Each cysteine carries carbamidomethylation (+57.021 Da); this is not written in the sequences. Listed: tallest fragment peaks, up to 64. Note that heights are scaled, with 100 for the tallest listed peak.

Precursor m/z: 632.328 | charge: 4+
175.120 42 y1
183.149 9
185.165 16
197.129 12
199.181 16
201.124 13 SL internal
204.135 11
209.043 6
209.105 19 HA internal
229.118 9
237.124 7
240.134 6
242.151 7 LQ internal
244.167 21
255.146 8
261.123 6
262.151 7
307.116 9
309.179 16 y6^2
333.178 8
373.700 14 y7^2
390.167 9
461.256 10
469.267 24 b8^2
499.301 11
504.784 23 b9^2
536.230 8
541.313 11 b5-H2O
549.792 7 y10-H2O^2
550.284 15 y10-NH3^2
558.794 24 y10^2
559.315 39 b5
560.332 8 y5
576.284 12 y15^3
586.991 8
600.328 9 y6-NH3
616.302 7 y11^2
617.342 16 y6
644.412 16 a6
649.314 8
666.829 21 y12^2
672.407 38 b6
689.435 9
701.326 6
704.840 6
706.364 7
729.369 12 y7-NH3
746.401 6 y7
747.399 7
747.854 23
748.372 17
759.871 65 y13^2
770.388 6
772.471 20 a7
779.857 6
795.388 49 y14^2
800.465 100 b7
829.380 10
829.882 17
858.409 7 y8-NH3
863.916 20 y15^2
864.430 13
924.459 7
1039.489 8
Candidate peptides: {"RLTTSLQHAWTDQLEEGSAARR": 0.99}
Molecular formula: C106H172N36O36; Monoisotopic mass: 2525.2735 Da; Share of listed intensity explained: 65%; Bond coverage: 12 of 21; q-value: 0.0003; Measured neutral mass: 2525.283 Da; Order not fixed by the main ion series: R1-S5, Q13-E15, S18-R21

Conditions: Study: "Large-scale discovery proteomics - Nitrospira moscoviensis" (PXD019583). Organism: Nitrospira moscoviensis. Sample details: strain: M-1; genome: NZ_CP011801.1; material: cells; medium: NOB mineral salts medium with nitrite; setting: membrane bioreactor, steady state; extract: membrane protein fraction (DDM solubilised). The peptides result from digestion with trypsin. The instrument in this experiment was Q Exactive.